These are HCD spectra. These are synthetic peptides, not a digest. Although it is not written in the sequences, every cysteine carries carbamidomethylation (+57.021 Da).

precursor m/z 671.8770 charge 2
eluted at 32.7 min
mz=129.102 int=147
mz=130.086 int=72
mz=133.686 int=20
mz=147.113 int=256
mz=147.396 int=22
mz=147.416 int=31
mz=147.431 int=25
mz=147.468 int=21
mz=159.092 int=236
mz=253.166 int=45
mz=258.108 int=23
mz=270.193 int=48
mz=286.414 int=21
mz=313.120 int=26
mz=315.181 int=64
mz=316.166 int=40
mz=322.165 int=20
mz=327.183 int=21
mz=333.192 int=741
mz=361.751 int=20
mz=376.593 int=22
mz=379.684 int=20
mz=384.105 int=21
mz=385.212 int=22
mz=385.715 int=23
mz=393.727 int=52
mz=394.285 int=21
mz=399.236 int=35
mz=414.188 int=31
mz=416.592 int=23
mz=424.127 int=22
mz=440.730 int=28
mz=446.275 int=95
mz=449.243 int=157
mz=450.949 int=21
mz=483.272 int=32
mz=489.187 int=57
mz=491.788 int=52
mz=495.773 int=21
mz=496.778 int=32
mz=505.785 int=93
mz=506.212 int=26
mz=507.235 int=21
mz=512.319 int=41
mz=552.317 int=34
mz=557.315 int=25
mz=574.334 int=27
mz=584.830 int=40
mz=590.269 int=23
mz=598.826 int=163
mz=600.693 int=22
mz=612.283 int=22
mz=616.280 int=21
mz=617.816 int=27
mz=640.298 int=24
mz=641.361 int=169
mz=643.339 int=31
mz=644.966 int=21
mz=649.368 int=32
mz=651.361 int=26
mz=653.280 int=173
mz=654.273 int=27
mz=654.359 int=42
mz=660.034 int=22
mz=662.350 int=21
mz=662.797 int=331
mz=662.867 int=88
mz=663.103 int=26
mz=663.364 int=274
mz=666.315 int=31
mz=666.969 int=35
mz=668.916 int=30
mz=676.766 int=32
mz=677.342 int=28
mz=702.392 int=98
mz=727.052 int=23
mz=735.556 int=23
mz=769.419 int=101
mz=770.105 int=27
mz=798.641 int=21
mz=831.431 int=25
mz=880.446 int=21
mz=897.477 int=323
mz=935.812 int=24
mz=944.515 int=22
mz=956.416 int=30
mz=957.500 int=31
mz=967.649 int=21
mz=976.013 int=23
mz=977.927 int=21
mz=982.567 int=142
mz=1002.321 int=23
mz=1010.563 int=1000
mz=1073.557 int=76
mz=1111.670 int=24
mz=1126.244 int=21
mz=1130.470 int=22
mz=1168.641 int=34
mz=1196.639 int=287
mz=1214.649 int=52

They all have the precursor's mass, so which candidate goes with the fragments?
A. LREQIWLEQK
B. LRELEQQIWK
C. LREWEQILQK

Answer: B
Matched b and y ions stand at 7 for A, 20 for B and 7 for C.

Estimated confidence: almost certain
Annotated peaks: {"b8": 1010.563, "y2": 333.192, "b7": 897.477, "b9": 1196.639, "prec-NH3++": 663.364, "y1": 147.113, "Imm-W": 159.092, "b5": 641.361, "b9++": 598.826, "b7++": 449.243, "y1-H2O": 129.102, "a8": 982.567, "b6": 769.419, "y5": 702.392, "y3": 446.275, "b8++": 505.785, "prec-H2O++": 662.867, "y8": 1073.557, "y1-NH3": 130.086, "y2-H2O": 315.181, "b2": 270.193, "b2-NH3": 253.166, "b4": 512.319, "y2-NH3": 316.166, "b3": 399.236, "a9": 1168.641, "b8-H2O++": 496.778, "b7-NH3++": 440.730, "y4": 574.334, "y6": 831.431, "internal EQ": 258.108, "y7": 944.515, "b6++": 385.212, "b7-NH3": 880.446}